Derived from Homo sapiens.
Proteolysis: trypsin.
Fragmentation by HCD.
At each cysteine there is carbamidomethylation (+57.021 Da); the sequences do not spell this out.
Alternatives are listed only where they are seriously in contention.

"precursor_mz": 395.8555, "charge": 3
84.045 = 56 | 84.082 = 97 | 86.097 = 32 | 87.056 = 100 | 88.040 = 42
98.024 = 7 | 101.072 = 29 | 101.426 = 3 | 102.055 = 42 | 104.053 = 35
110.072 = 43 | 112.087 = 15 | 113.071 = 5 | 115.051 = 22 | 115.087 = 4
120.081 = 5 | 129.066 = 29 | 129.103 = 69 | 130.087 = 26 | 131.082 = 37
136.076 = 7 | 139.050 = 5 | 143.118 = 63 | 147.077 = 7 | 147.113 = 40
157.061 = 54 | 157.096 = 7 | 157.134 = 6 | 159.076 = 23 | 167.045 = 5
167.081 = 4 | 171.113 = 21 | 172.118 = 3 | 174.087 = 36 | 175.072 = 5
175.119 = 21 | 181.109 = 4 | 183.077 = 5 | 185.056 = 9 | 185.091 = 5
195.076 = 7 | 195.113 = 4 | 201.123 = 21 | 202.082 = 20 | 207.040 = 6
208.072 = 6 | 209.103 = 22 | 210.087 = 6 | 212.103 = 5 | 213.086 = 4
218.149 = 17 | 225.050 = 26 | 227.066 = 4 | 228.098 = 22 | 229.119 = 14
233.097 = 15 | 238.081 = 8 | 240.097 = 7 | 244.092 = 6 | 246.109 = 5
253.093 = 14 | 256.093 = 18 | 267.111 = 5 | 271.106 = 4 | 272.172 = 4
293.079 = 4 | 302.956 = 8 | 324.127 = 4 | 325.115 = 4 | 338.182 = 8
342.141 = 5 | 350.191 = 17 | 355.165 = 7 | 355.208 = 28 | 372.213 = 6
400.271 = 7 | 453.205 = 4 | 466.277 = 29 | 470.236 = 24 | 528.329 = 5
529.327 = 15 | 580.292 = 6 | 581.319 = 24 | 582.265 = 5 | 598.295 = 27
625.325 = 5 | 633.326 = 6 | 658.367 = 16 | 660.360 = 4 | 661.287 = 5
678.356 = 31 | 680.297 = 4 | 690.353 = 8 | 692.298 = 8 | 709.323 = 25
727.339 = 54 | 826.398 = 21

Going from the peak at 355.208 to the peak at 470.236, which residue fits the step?
It works out to 115.028, which fits aspartate (D) (residue mass 115.027).

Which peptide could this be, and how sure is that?
NSSAVEQDHAK (confident)

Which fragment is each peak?
a1 (87.056), imm K-NH3 (84.082), y1-H2O (129.103), imm E-H2O (84.045), y6 (727.339), imm H (110.072), imm E (102.055), imm D (88.040), y1 (147.113), a2 (174.087), imm Q (101.072), y3 (355.208), y5 (598.295), y1-NH3 (130.087), y6-H2O (709.323), y4 (470.236), SSA-H2O internal (228.098), y2-NH3 (201.123), y7 (826.398), b2 (202.082), y2 (218.149), b2-NH3 (185.056), y3-NH3 (338.182), y6-H2O++ (355.165), y5-H2O (580.292), b4-H2O (342.141), SSA internal (246.109), b3-H2O (271.106), y4-NH3 (453.205)

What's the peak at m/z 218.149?
The annotation at m/z 218.149 is y2, which stands for the last 2 residues (AK), charge 1+.